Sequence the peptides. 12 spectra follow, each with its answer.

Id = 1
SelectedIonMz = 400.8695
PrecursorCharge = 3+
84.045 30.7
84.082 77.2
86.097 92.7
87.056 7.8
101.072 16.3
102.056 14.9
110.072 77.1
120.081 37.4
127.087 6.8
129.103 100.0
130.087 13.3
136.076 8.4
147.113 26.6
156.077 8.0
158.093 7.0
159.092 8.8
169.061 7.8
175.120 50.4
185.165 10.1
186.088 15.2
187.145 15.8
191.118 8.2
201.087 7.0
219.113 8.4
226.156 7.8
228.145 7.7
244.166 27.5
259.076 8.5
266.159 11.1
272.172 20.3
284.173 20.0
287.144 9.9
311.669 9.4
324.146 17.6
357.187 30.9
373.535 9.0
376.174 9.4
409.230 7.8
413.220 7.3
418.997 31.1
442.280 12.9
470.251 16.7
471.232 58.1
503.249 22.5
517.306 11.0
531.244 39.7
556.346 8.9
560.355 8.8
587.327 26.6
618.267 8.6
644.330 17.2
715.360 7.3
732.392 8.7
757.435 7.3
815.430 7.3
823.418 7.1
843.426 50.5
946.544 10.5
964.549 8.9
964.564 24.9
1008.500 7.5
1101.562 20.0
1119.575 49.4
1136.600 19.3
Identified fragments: 147.113: y1, 284.173: y2, 470.251: y3, 228.145: b2, 357.187: b3, 471.232: b4, 618.267: b5, 129.103: y1-H2O, 130.087: y1-NH3, 266.159: y2-H2O, 84.045: Imm-E-H2O, 84.082: Imm-K-NH3, 86.097: Imm-L/I, 87.056: Imm-N, 102.056: Imm-E, 110.072: Imm-H, 159.092: Imm-W
Interpretation: RAENM[+15.9949]LWHK (firm, 99%)

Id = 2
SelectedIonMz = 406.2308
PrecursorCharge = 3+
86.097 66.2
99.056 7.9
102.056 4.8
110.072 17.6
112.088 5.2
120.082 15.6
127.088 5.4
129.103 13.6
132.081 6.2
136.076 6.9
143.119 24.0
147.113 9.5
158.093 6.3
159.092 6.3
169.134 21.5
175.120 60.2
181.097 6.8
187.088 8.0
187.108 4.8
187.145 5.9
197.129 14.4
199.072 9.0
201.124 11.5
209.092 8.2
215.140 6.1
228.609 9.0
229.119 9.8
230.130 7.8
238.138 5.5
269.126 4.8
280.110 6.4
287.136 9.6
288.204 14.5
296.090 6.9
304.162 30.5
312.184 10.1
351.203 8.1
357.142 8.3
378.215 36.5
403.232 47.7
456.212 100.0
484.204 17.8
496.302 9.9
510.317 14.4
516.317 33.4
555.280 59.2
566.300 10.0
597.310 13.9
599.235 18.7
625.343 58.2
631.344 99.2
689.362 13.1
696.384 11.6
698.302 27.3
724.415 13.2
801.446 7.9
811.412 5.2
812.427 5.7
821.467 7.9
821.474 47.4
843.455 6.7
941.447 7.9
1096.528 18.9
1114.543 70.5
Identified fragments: 175.120: y1, 510.317: y4, 625.343: y5, 724.415: y6, 821.467: y7, 158.093: y1-NH3, 209.092: b2-NH3, 378.215: b4-H2O, 689.362: b7-H2O, 110.072: Imm-H, 112.088: Imm-R-NH3
Interpretation: QPAVPVDVVHR (firm, 99%)

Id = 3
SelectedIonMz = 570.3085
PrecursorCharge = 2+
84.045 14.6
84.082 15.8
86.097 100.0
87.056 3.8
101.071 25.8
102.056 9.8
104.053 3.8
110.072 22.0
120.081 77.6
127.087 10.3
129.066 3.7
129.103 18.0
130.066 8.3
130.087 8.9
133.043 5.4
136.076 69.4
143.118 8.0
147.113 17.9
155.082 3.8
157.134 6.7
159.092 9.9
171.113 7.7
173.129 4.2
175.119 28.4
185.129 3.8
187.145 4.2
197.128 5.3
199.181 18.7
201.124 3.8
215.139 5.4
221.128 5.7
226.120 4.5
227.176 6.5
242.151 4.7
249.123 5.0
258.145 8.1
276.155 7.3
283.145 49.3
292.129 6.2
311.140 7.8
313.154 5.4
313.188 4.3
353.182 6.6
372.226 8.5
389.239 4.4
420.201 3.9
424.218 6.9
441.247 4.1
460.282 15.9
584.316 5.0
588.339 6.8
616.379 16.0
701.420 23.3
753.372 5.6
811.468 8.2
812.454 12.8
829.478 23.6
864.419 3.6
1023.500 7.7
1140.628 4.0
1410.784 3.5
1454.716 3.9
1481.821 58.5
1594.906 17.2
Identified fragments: 147.113: y1, 276.155: y2, 389.239: y3, 460.282: y4, 588.339: y5, 701.420: y6, 829.478: y7, 311.140: b2, 129.103: y1-H2O, 130.087: y1-NH3, 258.145: y2-H2O, 811.468: y7-H2O, 812.454: y7-NH3, 283.145: a2, 157.134: internal AI-CO, 185.129: internal AI, 242.151: internal QL, 292.129: internal YQ, 313.188: internal LQA, 441.247: internal QLQA, 84.045: Imm-E-H2O, 84.082: Imm-K-NH3, 86.097: Imm-L/I, 101.071: Imm-Q, 102.056: Imm-E, 120.081: Imm-F, 136.076: Imm-Y
Interpretation: FYQLQAIEK (firm, 99%)

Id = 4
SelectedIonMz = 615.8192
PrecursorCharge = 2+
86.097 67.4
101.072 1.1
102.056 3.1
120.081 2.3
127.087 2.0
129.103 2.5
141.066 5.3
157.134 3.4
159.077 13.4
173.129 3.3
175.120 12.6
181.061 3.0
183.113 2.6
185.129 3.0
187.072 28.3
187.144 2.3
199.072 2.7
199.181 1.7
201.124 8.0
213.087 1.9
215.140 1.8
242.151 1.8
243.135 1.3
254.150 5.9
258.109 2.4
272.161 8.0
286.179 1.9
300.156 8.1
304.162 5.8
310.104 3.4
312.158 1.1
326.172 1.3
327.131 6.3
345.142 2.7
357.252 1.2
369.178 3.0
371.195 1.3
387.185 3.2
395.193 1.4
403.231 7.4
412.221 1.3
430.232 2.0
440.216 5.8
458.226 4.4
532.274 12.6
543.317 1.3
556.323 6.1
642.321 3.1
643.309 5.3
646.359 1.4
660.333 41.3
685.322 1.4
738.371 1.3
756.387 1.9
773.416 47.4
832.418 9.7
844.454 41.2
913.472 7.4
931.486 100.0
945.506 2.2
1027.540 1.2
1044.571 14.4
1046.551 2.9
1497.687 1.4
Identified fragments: 175.120: y1, 304.162: y2, 403.231: y3, 532.274: y4, 660.333: y5, 773.416: y6, 844.454: y7, 931.486: y8, 1044.571: y9, 187.072: b2, 300.156: b3, 387.185: b4, 458.226: b5, 642.321: y5-H2O, 643.309: y5-NH3, 756.387: y6-NH3, 913.472: y8-H2O, 1027.540: y9-NH3, 369.178: b4-H2O, 440.216: b5-H2O, 159.077: a2, 272.161: a3, 430.232: a5, 157.134: internal AI-CO, 173.129: internal IS-CO, 183.113: internal IS-H2O, 185.129: internal AI, 201.124: internal IS, 215.140: internal EI-CO, 242.151: internal IQ, 243.135: internal EI, 258.109: internal QE, 371.195: internal IQE, 86.097: Imm-L/I, 101.072: Imm-Q, 102.056: Imm-E
Interpretation: GEISAIQEVER (firm, 99%)

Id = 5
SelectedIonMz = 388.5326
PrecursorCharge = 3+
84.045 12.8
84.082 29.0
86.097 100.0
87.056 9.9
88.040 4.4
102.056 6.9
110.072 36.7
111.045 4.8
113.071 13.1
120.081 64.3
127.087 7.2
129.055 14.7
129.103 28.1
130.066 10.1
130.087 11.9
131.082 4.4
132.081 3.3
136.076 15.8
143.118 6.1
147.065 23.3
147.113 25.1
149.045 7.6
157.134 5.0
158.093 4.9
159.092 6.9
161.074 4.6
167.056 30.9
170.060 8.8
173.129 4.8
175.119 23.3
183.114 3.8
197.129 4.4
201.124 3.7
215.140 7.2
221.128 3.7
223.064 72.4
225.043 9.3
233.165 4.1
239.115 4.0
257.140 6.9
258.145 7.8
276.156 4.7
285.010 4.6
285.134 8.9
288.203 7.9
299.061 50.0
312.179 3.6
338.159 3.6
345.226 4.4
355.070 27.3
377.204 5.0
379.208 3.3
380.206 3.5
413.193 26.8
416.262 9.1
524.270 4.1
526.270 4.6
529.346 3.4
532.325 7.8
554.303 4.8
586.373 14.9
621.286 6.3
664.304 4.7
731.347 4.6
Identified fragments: 147.113: y1, 276.156: y2, 377.204: y3, 524.270: y4, 285.134: b2, 413.193: b4, 526.270: b5, 129.103: y1-H2O, 130.087: y1-NH3, 258.145: y2-H2O, 130.066: y2-NH3^2, 621.286: y5-NH3, 338.159: b3-H2O, 257.140: a2, 84.045: Imm-E-H2O, 84.082: Imm-K-NH3, 86.097: Imm-L/I, 87.056: Imm-N, 102.056: Imm-E, 110.072: Imm-H, 120.081: Imm-F
Interpretation: HFAGLNFTEK (firm, 99%)

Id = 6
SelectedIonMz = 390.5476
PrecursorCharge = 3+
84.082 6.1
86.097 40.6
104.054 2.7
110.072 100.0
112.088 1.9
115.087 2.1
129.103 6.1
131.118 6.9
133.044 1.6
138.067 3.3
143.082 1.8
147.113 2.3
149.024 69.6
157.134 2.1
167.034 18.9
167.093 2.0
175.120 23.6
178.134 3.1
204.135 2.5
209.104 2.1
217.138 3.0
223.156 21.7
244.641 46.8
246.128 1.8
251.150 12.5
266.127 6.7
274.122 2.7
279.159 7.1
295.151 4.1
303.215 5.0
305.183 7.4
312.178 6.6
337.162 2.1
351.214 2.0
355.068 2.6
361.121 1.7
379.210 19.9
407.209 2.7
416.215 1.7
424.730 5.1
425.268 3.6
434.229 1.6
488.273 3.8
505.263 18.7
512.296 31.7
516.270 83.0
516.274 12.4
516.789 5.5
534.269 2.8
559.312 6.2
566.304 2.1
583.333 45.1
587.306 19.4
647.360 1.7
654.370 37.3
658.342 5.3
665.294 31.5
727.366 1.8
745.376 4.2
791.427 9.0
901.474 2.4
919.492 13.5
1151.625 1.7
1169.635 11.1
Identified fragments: 175.120: y1, 312.178: y2, 425.268: y3, 512.296: y4, 583.333: y5, 654.370: y6, 791.427: y7, 424.730: y8^2, 919.492: y9, 516.789: y10^2, 251.150: b2, 379.210: b4, 516.270: b5, 587.306: b6, 658.342: b7, 745.376: b8, 295.151: y2-NH3, 566.304: y5-NH3, 416.215: y8-NH3^2, 901.474: y9-H2O, 727.366: b8-H2O, 223.156: a2, 351.214: a4, 488.273: a5, 559.312: a6, 1169.635: precursor, 115.087: internal AA-CO, 143.082: internal AA, 209.104: internal HA, 266.127: internal AGH, 337.162: internal AGHA, 86.097: Imm-L/I, 110.072: Imm-H, 112.088: Imm-R-NH3
Interpretation: HIAGHAASLHR (firm, 99%)

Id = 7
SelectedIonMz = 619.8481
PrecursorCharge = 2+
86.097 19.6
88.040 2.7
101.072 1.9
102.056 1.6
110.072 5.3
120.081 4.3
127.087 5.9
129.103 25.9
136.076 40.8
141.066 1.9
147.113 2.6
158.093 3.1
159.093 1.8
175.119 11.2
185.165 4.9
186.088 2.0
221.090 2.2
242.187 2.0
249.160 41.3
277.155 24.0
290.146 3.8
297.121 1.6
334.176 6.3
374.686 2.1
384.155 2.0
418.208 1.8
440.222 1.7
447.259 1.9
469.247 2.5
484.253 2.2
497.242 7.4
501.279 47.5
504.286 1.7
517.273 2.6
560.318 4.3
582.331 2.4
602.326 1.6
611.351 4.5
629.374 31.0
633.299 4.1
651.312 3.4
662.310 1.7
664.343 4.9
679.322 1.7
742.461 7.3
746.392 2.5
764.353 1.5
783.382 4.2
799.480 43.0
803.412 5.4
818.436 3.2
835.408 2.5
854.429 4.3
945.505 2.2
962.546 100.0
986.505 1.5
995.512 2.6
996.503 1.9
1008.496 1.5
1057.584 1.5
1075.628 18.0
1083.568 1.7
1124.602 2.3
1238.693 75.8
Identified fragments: 175.119: y1, 501.279: y5, 629.374: y6, 742.461: y7, 799.480: y8, 962.546: y9, 1075.628: y10, 277.155: b2, 440.222: b3, 497.242: b4, 158.093: y1-NH3, 484.253: y5-NH3, 249.160: a2, 469.247: a4, 1238.693: precursor, 242.187: internal IK, 334.176: internal LYG, 447.259: internal LYGI, 86.097: Imm-L/I, 136.076: Imm-Y
Interpretation: YLYGIKPGATR (firm, 99%)

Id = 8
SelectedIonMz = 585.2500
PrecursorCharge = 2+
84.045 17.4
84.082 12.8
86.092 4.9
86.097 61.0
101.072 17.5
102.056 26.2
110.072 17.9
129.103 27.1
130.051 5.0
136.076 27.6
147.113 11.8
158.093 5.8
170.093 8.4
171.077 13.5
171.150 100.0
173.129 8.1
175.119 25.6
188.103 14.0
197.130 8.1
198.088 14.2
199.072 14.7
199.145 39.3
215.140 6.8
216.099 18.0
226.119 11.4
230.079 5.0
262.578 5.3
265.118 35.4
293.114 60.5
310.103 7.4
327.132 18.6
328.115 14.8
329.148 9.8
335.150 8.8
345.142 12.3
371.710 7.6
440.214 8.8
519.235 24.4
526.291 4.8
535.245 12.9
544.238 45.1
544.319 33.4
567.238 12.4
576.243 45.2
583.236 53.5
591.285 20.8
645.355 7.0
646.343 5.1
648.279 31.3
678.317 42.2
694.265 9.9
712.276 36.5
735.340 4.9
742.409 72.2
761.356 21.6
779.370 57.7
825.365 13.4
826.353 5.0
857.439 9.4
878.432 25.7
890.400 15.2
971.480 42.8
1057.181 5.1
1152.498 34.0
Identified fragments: 175.119: y1, 335.150: y2, 583.236: y4, 712.276: y5, 825.365: y6, 216.099: b2, 345.142: b3, 158.093: y1-NH3, 519.235: y4-CH4SO, 648.279: y5-CH4SO, 694.265: y5-H2O, 198.088: b2-H2O, 199.072: b2-NH3, 327.132: b3-H2O, 328.115: b3-NH3, 440.214: b4-H2O, 101.072: a1, 188.103: a2, 576.243: precursor-H2O^2, 84.045: Imm-E-H2O, 86.097: Imm-L/I, 102.056: Imm-E
Interpretation: QSELETM[+15.9949]C[+57.0215]R (firm, 99%)

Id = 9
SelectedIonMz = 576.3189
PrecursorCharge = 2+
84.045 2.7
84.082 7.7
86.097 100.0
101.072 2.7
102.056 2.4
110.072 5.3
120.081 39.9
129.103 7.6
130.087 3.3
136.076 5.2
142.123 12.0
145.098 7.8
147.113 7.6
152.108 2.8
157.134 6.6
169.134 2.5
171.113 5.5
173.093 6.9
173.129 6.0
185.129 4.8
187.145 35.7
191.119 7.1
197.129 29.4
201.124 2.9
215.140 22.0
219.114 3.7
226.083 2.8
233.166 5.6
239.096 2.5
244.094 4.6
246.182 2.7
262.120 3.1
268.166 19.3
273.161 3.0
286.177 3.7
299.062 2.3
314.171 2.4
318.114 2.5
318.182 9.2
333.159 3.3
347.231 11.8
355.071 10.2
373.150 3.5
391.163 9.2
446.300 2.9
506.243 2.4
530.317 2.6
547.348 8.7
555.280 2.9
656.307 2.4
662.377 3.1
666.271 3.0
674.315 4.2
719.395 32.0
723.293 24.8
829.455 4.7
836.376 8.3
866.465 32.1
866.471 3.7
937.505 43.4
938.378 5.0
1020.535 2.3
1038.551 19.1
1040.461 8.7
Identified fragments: 147.113: y1, 246.182: y2, 347.231: y3, 446.300: y4, 547.348: y5, 662.377: y6, 719.395: y7, 866.465: y8, 937.505: y9, 1038.551: y10, 215.140: b2, 286.177: b3, 129.103: y1-H2O, 130.087: y1-NH3, 530.317: y5-NH3, 1020.535: y10-H2O, 197.129: b2-H2O, 268.166: b3-H2O, 187.145: a2, 145.098: internal TA-CO, 173.093: internal TA, 173.129: internal TV-CO, 191.119: internal AF-CO, 201.124: internal TV, 219.114: internal AF, 391.163: internal AFGD, 84.082: Imm-K-NH3, 86.097: Imm-L/I, 120.081: Imm-F
Interpretation: ITAFGDTVTVK (firm, 99%)

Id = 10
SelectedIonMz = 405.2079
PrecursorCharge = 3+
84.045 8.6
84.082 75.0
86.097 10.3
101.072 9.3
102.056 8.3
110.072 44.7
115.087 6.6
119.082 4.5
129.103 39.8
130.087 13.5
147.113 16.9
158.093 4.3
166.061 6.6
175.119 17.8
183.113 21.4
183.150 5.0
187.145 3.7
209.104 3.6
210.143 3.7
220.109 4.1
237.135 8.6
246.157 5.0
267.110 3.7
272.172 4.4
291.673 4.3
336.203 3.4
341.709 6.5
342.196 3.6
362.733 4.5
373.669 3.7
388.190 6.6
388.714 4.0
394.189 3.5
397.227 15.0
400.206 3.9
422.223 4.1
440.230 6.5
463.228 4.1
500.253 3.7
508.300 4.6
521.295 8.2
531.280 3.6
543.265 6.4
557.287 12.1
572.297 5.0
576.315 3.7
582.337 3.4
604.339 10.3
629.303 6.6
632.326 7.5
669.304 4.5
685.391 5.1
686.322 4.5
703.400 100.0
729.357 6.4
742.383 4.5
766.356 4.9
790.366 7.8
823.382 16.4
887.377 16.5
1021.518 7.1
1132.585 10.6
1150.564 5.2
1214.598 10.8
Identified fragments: 175.119: y1, 246.157: y2, 887.377: y7, 543.265: y9^2, 158.093: y1-NH3, 686.322: y6-CH4SO, 823.382: y7-CH4SO, 1021.518: y9-CH4SO, 576.315: b5-NH3, 84.045: Imm-E-H2O, 84.082: Imm-K-NH3, 102.056: Imm-E, 110.072: Imm-H
Interpretation: KVVHENM[+15.9949]NAR (good, 90%)

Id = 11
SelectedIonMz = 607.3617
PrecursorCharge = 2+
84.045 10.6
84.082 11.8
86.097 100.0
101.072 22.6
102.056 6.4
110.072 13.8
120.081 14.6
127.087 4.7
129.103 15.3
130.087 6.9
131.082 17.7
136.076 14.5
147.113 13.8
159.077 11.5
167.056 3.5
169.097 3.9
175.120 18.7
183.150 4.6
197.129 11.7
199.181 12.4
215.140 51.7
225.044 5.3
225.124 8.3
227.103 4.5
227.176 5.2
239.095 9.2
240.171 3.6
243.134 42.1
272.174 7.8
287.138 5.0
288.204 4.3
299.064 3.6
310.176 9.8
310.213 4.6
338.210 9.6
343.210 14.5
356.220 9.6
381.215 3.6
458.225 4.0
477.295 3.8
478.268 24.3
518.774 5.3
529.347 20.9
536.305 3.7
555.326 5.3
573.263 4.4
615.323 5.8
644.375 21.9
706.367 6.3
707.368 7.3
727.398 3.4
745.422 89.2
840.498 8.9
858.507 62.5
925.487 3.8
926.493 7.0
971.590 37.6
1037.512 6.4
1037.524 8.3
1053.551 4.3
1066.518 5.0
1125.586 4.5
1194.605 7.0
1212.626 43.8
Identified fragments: 175.120: y1, 288.204: y2, 529.347: y4, 644.375: y5, 745.422: y6, 858.507: y7, 971.590: y8, 243.134: b2, 356.220: b3, 840.498: y7-H2O, 477.295: y8-H2O^2, 225.124: b2-H2O, 338.210: b3-H2O, 102.056: a1, 215.140: a2, 199.181: internal LL-CO, 227.176: internal LL, 458.225: internal LTDQ, 84.045: Imm-E-H2O, 86.097: Imm-L/I, 101.072: Imm-Q
Interpretation: ELLLTDQLLR (firm, 99%)

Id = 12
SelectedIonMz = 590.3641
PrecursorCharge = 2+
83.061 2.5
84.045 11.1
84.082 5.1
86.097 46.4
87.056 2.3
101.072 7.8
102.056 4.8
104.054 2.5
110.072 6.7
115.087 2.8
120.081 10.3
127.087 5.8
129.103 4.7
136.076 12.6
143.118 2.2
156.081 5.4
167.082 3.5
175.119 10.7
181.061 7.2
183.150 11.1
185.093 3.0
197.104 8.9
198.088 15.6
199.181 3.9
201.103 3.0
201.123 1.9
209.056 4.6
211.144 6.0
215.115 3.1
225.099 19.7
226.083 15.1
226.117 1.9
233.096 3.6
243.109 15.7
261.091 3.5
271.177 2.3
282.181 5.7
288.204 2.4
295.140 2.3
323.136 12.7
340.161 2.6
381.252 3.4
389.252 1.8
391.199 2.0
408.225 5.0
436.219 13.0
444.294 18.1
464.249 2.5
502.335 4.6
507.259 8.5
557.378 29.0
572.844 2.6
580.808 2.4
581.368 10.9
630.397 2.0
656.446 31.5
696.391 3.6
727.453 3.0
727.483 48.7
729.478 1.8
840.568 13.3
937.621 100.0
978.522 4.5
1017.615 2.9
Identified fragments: 175.119: y1, 288.204: y2, 444.294: y4, 557.378: y5, 656.446: y6, 727.483: y7, 840.568: y8, 937.621: y9, 243.109: b2, 340.161: b3, 271.177: y2-NH3, 225.099: b2-H2O, 226.083: b2-NH3, 323.136: b3-NH3, 436.219: b4-NH3, 507.259: b5-NH3, 101.072: a1, 215.115: a2, 183.150: internal PL-CO, 211.144: internal PL, 282.181: internal PLA, 381.252: internal PLAV, 84.045: Imm-Q-NH3, 86.097: Imm-L/I, 87.056: Imm-N
Interpretation: QNPLAVLGVLR (firm, 99%)

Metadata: Source species: Enterobacter cloacae. Digestion protease: trypsin. The measurements were made on Q Exactive Plus. Peaks come from MaxQuant's processed lists, in which most multiply charged fragments are given as 1+.